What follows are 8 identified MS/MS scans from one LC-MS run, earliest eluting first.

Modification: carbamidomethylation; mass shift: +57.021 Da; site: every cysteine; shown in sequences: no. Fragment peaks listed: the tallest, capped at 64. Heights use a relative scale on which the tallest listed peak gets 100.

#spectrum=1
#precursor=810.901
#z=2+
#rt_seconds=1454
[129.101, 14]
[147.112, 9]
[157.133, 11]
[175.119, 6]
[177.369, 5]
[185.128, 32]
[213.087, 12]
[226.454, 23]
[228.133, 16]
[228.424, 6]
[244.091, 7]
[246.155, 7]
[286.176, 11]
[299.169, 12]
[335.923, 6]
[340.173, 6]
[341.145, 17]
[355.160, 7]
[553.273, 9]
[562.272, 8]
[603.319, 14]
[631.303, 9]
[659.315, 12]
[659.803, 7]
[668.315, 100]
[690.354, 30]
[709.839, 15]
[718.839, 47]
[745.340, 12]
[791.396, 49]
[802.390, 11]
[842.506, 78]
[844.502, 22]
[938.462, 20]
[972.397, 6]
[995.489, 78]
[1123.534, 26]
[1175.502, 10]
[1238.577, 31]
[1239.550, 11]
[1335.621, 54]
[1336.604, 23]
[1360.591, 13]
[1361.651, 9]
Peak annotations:
ion	m/z
y13++	668.315
y10	995.489
y13	1335.621
y8	791.396
y14++	718.839
b2	185.128
y12	1238.577
y7	690.354
y11	1123.534
y9	938.462
int. PDQ	341.145
y14-H2O++	709.839
y6	603.319
y13-H2O++	659.315
int. PD	213.087
b3	286.176
a2	157.133
p-NH3++	802.390
y11-H2O++	553.273
y11++	562.272
y2	246.155
int. DQ	244.091
y13-NH3++	659.803
y1	175.119
Peptide matches:
  LATPDQGFTSSQAAAR - firm
Precursor neutral mass: 1619.787 Da

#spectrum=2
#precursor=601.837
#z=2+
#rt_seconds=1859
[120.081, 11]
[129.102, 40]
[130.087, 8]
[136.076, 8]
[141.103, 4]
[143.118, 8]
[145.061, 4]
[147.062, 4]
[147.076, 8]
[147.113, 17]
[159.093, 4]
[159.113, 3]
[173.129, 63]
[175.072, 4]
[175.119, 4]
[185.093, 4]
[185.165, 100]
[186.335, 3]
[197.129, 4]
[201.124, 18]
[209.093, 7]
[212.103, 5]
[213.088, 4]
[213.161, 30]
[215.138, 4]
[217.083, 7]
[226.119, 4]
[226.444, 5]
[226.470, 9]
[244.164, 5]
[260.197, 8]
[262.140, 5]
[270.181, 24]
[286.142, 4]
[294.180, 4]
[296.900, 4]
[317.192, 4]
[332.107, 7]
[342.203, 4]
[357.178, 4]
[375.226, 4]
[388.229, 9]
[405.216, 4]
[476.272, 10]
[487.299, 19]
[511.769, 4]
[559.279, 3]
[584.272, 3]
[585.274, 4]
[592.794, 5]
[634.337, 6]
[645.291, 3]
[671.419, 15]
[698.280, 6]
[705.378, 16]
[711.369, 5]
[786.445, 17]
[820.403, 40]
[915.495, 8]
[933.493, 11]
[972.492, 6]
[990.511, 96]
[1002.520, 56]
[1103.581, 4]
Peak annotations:
ion	m/z
a2	185.165
y10	990.511
y1-H2O	129.102
y8	820.403
b2	213.161
b3	270.181
y1	147.113
y7	705.378
y9	933.493
y4	476.272
y1-NH3	130.087
y6	634.337
y10-H2O	972.492
y2	262.140
int. GIDA	357.178
y11	1103.581
int. TI-H2O	197.129
int. GID	286.142
int. TI	215.138
y3	375.226
Peptide matches:
  VIGIDASATIDK - firm
Precursor neutral mass: 1201.659 Da

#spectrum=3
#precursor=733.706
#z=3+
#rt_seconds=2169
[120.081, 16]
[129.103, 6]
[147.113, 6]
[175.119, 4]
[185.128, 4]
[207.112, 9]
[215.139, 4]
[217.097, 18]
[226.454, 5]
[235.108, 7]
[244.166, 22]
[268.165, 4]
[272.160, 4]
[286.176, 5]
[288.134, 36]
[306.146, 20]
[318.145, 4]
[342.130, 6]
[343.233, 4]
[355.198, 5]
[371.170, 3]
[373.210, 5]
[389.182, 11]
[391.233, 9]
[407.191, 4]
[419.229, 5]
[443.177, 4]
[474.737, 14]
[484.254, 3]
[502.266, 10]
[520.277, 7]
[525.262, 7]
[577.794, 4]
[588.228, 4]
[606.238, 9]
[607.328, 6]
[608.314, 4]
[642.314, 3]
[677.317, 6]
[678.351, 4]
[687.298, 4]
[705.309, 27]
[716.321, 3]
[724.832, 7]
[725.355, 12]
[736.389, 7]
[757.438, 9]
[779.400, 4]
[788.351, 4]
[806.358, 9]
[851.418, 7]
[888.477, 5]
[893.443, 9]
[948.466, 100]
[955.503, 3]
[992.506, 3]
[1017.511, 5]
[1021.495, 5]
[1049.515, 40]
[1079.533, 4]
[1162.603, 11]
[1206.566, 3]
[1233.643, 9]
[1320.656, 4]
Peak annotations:
ion	m/z
b19++	948.466
imm(F)	120.081
y8	893.443
y5	607.328
a2	129.103
int. VSV	286.176
b4	355.198
b10	1021.495
y7	779.400
y6	678.351
y10	1079.533
y1	175.119
int. VSV-H2O	268.165
int. VAT	272.160
y9	992.506
Peptide matches:
  VGTPHEVATEVSVNTAFGVER - firm
Precursor neutral mass: 2198.096 Da

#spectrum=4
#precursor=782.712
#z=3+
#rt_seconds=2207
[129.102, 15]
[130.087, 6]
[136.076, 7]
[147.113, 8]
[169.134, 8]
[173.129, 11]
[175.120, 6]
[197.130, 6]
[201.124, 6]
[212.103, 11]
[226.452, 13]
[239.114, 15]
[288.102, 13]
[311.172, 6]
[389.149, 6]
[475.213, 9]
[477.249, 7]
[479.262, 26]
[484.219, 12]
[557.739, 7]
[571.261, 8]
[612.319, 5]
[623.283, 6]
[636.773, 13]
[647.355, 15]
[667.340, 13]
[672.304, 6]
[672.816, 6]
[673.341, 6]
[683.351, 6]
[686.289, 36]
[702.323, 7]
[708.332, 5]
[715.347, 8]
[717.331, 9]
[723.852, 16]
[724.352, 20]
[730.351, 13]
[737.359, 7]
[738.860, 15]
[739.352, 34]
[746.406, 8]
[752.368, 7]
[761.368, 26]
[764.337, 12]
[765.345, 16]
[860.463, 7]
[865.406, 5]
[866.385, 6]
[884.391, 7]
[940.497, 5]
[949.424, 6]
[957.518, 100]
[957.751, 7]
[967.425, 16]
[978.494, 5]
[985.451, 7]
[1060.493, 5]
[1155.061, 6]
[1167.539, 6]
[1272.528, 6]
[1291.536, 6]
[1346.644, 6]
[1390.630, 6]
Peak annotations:
ion	m/z
y9	957.518
b6	686.289
y9++	479.262
b9-H2O	967.425
y1-H2O	129.102
b2	239.114
y6	647.355
b12-H2O++	636.773
b9-H2O++	484.219
int. PN	212.103
int. TV-CO	173.129
y1	147.113
b5	571.261
int. VP-CO	169.134
y8	860.463
b10-H2O++	557.739
y4	477.249
b8	884.391
b8-H2O	866.385
y1-NH3	130.087
int. VP	197.130
b12-H2O	1272.528
int. TV	201.124
int. VPN	311.172
y9-NH3	940.497
int. PNVGLM	612.319
Peptide matches:
  THGQFDPTTM(ox)GTVPNVGLMAQK - good
Precursor neutral mass: 2345.114 Da

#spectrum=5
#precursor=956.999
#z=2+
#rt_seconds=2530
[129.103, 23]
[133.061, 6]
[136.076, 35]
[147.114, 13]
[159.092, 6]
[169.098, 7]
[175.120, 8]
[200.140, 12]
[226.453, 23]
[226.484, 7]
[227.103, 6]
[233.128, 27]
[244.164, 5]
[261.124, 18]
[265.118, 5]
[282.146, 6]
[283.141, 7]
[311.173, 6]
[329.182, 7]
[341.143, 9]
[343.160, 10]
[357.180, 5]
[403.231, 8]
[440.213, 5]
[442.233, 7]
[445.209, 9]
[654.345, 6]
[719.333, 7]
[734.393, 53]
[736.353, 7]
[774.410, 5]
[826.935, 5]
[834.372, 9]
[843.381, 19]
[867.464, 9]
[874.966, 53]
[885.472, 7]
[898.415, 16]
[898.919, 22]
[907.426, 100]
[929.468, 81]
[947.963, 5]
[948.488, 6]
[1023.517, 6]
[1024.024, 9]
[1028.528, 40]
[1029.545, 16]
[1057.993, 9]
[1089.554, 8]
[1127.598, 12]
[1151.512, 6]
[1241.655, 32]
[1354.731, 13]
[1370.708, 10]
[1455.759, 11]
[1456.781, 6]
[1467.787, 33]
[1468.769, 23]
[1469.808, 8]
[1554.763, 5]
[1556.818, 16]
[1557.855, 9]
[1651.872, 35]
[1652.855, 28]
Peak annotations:
ion	m/z
y9	929.468
y10	1028.528
y12	1241.655
y15	1556.818
y13	1354.731
y11	1127.598
y14	1455.759
b9-H2O	867.464
y1	175.120
y7	719.333
b9	885.472
a4	329.182
b7-H2O	654.345
p-NH3++	948.488
b4	357.180
b5-H2O	440.213
Peptide matches:
  EAGVTTLNVVPIGETAADR - firm
Precursor neutral mass: 1911.983 Da

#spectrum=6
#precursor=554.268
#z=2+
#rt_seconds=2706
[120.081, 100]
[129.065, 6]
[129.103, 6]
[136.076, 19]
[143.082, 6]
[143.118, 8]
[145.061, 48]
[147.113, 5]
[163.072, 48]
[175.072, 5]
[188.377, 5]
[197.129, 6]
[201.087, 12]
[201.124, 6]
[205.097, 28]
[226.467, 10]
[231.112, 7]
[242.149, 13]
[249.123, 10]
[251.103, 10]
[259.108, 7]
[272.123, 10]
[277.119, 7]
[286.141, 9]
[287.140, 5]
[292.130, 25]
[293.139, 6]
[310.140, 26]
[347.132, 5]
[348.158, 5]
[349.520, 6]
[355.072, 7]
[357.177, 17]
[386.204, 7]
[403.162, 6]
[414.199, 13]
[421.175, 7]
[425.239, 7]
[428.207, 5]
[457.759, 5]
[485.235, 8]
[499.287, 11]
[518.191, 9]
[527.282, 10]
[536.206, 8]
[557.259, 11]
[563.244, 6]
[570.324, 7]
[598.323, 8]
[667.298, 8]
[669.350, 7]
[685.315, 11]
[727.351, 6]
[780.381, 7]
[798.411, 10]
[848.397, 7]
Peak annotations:
ion	m/z
imm(F)	120.081
y2	163.072
y2-H2O	145.061
int. FG	205.097
y3	310.140
y3-H2O	292.130
b4	357.177
b5	414.199
b3	242.149
int. AE	201.087
a6	499.287
b6	527.282
int. AAE	272.123
int. EF-CO	249.123
b9	798.411
int. GID	286.141
b7	598.323
b8	669.350
int. EF-H2O	259.108
a5	386.204
a7	570.324
b9-H2O	780.381
int. EF	277.119
y4-H2O	421.175
y6-H2O	563.244
b2	129.065
int. AA	143.082
int. AEF	348.158
Peptide matches:
  AGIDGLAAEFGS - firm
Precursor neutral mass: 1106.521 Da

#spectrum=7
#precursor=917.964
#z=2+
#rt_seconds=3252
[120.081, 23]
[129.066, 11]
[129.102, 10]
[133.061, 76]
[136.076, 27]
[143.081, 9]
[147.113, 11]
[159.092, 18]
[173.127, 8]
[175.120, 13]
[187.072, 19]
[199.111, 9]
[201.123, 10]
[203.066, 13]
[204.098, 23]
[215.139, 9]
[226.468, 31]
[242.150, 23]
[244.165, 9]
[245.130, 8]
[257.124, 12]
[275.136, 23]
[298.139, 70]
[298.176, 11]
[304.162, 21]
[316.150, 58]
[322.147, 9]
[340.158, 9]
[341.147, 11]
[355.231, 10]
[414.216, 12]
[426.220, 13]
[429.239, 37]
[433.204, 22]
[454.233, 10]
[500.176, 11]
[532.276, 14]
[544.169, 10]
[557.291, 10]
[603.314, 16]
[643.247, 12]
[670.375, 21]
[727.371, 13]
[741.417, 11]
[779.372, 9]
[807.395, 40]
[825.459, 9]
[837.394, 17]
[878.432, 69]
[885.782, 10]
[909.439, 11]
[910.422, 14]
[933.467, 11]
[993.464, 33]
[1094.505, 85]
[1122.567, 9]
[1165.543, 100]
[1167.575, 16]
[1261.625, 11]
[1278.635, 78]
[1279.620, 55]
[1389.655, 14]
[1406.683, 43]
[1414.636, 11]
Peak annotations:
ion	m/z
y11	1165.543
y10	1094.505
y12	1278.635
b3-H2O	298.139
y8	878.432
b3	316.150
y13	1406.683
y7	807.395
b4	429.239
y9	993.464
imm(F)	120.081
int. LQ	242.150
y3	433.204
b6	670.375
y2	304.162
int. DA	187.072
y5	603.314
y13-NH3	1389.655
y4	532.276
b2	203.066
y1	175.120
int. AG	129.066
b7	741.417
y12-NH3	1261.625
p-NH3++	909.439
b5	557.291
int. LLQ	355.231
int. SL	201.123
int. SL-CO	173.127
Peptide matches:
  DSLLQLATDAGFAVEER - firm
Precursor neutral mass: 1833.913 Da

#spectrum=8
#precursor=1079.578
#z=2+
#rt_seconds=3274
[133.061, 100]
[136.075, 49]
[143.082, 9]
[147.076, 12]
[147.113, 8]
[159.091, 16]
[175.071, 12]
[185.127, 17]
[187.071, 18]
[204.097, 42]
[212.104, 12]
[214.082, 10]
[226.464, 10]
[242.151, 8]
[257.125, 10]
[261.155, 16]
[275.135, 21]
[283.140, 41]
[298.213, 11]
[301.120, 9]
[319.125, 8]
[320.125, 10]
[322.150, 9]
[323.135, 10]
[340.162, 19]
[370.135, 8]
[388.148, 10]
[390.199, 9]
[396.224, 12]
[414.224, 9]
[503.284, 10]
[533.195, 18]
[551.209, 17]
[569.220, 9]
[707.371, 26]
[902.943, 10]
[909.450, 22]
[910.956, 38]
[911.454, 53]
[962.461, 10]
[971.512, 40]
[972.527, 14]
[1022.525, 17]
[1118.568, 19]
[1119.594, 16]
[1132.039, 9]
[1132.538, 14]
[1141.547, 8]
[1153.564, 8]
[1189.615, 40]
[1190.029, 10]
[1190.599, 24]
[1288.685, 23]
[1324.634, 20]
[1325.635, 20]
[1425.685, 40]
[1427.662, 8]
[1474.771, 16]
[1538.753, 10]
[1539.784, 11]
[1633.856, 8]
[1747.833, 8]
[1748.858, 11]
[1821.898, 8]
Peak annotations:
ion	m/z
y8	971.512
y10	1189.615
y11	1288.685
y9	1118.568
b2	185.127
imm(W)	159.091
y12	1474.771
b3	298.213
y15	1747.833
Peptide matches:
  IALIDGTWVAFPTVEQLER - good
Precursor neutral mass: 2157.141 Da

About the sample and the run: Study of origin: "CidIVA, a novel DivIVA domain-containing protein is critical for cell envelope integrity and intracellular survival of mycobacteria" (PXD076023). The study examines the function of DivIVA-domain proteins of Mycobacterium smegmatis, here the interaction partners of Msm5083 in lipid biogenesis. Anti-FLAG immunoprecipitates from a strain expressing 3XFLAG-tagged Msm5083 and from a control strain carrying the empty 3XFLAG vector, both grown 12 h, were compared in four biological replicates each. Conditions of this sample: organism: Mycobacterium smegmatis; material: cell lysate immunoprecipitate; treatment: anti-FLAG pull-down; time: 12 h growth. The digesting enzyme was trypsin. Measured on orbitrap (HCD).